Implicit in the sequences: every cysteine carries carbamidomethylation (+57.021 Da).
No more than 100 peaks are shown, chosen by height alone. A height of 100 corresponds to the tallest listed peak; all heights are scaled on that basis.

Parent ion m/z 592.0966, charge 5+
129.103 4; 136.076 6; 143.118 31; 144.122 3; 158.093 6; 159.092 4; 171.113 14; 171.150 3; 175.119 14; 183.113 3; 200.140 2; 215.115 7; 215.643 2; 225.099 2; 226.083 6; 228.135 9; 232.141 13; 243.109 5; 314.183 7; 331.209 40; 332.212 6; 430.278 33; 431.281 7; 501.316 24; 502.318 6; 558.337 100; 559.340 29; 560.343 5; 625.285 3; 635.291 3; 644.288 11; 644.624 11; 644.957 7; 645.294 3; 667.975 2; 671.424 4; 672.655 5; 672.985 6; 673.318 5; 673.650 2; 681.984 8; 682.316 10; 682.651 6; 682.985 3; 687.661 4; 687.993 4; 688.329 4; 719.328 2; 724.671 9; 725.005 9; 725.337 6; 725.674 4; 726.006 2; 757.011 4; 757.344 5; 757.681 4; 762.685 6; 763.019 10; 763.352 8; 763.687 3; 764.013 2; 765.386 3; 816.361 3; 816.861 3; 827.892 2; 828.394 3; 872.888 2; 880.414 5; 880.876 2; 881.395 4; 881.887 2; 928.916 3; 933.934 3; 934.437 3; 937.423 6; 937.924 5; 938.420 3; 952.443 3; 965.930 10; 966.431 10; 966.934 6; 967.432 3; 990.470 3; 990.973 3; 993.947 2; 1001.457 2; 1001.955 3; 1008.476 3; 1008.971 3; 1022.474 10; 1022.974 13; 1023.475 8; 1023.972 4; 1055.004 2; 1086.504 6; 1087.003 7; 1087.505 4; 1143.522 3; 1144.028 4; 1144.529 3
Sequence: GLENTLHDAKHWHDM[Oxidation]ELQNLGAVVGR
Probability correct: 0.99
Modifications: oxidation on M15 | Formula: C127H198N40O40S | Calculated mass: 2955.4410 Da | Precursor mass error: +1.9 ppm | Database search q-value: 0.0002 | Source protein: Phakinin (BFSP2, Q13515) | Position in protein: 344-369 | Taxon: Homo sapiens | Stretches of unproven order: G1-L2, E3-H7, A9-D14, M15-E16
Assigned peaks: 175.12 y1; 232.14 y2; 331.21 y3; 430.28 y4; 215.64 y4++; 501.32 y5; 558.34 y6; 671.42 y7; 171.11 b2; 765.39 b7; 880.41 b8; 827.89 b14++; 965.93 b16++; 644.29 b16+++; 1022.47 b17++; 681.98 b17+++; 1086.50 b18++; 724.67 b18+++; 1143.52 b19++; 762.69 b19+++; 158.09 y1-NH3; 215.12 y2-NH3; 314.18 y3-NH3; 143.12 a2; 200.14 internal AK; 228.14 internal NL; 243.11 internal QN; 159.09 W immonium; 144.12 a2 13C; 332.21 y3 13C; 431.28 y4 13C; 502.32 y5 13C; 559.34 y6 13C; 560.34 y6 13C2; 644.62 b16+++ 13C; 644.96 b16+++ 13C2; 645.29 b16+++ 13C3; 682.32 b17+++ 13C; 682.65 b17+++ 13C2; 682.99 b17+++ 13C3; 725.01 b18+++ 13C; 725.34 b18+++ 13C2; 725.67 b18+++ 13C3; 763.02 b19+++ 13C; 763.35 b19+++ 13C2; 763.69 b19+++ 13C3; 828.39 b14++ 13C; 966.43 b16++ 13C; 966.93 b16++ 13C2; 967.43 b16++ 13C3; 1022.97 b17++ 13C; 1023.48 b17++ 13C2; 1023.97 b17++ 13C3; 1087.00 b18++ 13C; 1087.51 b18++ 13C2; 1144.03 b19++ 13C; 1144.53 b19++ 13C2

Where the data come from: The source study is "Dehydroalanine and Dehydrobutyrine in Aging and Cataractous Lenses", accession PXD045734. In terms of species, the sample is from Homo sapiens. Experimental condition: material: lens fiber cells; extract: urea-soluble fraction. The protease used was trypsin. Tandem mass spectra were obtained on Q Exactive by means of HCD fragmentation.